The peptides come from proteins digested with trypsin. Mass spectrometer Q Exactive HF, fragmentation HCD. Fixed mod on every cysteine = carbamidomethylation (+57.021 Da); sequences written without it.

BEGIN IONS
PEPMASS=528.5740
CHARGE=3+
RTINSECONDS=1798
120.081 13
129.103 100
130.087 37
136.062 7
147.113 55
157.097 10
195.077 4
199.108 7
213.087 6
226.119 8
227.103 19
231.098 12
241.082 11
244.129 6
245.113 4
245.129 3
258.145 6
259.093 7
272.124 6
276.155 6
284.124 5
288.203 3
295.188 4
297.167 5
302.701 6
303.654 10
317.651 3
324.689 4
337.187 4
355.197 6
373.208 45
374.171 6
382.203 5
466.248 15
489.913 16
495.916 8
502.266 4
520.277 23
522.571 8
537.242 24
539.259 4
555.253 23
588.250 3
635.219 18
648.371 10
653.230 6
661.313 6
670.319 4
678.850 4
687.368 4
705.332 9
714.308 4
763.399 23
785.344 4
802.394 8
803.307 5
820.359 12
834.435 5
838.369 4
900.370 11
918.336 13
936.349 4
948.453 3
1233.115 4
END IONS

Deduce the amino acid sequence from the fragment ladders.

The precursor at m/z 528.5740 with charge 3+ has a neutral mass of 1582.700 Da.

y ladder as read from the C-terminus, with water plus a proton (19.018) as the base:
y1 147.113: +128.095 = K
y2 276.155: +129.042 = E
y3 373.208: +97.053 = P
y4 520.277: +147.069 = F
y5 648.371: +128.094 = K
y6 763.399: +115.028 = D
y7 834.435: +71.036 = A
Last y ion to whole peptide (MH+): 749.27 = a gap that this step does not resolve

For the b series, read from the N-terminus and start from a proton (1.007):
b2 259.093: +258.086 = a gap consistent with E + E
b 653.230: +394.137 = a gap that this step does not resolve
b 936.349: +283.119 = a gap that could be P + W

The complement of y 834.435 lies 97.05 from b 653.230: P

That gives [258.086 Da][394.137 Da]PADKFPEK; these steps do not settle the rest.

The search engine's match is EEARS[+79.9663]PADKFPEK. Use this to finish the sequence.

258.086 = EE (calculated 258.085)
394.137 = ARS[+79.9663] (calculated 394.137)
Total: 1582.703 Da calculated, 1582.700 Da from the precursor.

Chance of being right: 99%
Fragment ions: y1 at 147.113, y2 at 276.155, y3 at 373.208, y4 at 520.277, y5 at 648.371, y5^2+ at 324.689, y6 at 763.399, y6^2+ at 382.203, y7 at 834.435, y8^2+ at 466.248, b2 at 259.093, b5 at 653.230, b8 at 936.349, y1-H2O at 129.103, y1-NH3 at 130.087, y2-H2O at 258.145, y3-H2O at 355.197, y4-H2O at 502.266, y12-H3PO4^2+ at 678.850, b2-H2O at 241.082, b5-H3PO4 at 555.253, b5-H2O at 635.219, b7-H2O at 803.307, b8-H3PO4 at 838.369, b8-H2O at 918.336, b12-H3PO4^2+ at 670.319, a2 at 231.098, prec-H3PO4^3+ at 495.916, prec-H2O^3+ at 522.571, internal PE-CO at 199.108, internal PE at 227.103, internal DK at 244.129, internal FP at 245.129, internal PAD at 284.124, internal FPE at 374.171, F immonium at 120.081